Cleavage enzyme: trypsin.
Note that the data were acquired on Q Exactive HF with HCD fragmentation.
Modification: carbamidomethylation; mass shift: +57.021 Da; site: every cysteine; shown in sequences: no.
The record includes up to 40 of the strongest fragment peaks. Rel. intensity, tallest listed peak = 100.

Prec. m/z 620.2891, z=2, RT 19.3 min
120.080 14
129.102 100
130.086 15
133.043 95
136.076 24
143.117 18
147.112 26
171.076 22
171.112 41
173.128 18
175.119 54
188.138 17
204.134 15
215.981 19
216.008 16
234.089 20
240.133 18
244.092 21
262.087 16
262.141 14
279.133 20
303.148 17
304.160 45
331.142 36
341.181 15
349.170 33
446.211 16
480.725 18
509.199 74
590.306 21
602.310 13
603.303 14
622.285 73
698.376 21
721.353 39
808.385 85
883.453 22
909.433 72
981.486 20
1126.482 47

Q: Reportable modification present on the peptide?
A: No, there is none to report.

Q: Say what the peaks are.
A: {"129.10": "y1-H2O+", "130.09": "y1-NH3+", "133.04": "immonium C(cam)", "143.12": "a2+", "147.11": "y1+", "171.11": "b2+", "234.09": "internal-CT-CO", "262.09": "internal-CT", "262.14": "y2+", "303.15": "a3+", "331.14": "b3+", "349.17": "y3+", "446.21": "y8-H2O++", "509.20": "y4+", "622.29": "y5+", "721.35": "y6+", "808.39": "y7+", "909.43": "y8+", "1126.48": "y10+"}

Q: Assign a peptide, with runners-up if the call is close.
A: LGCTSVICSDK [99%]

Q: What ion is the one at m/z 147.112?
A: The peak at m/z 147.112 belongs to y1+, i.e. the last residue (K), charge 1+.